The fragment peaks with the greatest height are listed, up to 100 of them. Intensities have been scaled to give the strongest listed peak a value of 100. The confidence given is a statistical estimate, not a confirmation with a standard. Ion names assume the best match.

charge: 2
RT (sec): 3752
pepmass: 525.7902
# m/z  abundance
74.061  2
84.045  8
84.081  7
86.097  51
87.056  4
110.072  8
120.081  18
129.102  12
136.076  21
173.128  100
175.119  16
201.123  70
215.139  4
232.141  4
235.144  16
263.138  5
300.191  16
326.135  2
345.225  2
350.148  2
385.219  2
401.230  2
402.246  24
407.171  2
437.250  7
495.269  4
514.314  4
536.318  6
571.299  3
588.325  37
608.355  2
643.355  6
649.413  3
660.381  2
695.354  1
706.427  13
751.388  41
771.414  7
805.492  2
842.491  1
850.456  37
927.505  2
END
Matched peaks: 175.119 -> y1 +R; 232.141 -> y2 +G; 345.225 -> y3 +I; 402.246 -> y4 +G; 588.325 -> y5 +W; 751.388 -> y6 +Y; 850.456 -> y7 +V; 201.123 -> b2 +SI; 300.191 -> b3 +V; 385.219 -> y4-NH3; 571.299 -> y5-NH3; 173.128 -> a2; 235.144 -> int VY-CO; 263.138 -> int VY; 350.148 -> int YW; 407.171 -> int YWG; 86.097 -> imm(L/I); 136.076 -> imm(Y)
Top candidate: SIVYWGIGR, probability 99%
PTMs: none | Chemical formula: C50H75N13O12 | Calculated monoisotopic mass: 1049.5658 Da | Precursor error: +0.0 ppm | Share of listed intensity explained: 78% | Bonds covered: 7 of 8 | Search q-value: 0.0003 | Protein: DNA mismatch repair protein Msh6 (Msh6, P54276) | Residues: 963-971 | Neutral mass: 1049.566 Da | Order not fixed by the main ion series: S1-I2

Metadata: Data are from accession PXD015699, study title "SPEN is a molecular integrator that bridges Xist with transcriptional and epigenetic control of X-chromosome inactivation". The sample was prepared from Mus musculus. Sample details: material: nuclear extract; extract: GFP-trap immunoprecipitate. Protein cleavage by trypsin. Mass spectrometer Q Exactive HF-X, fragmentation HCD.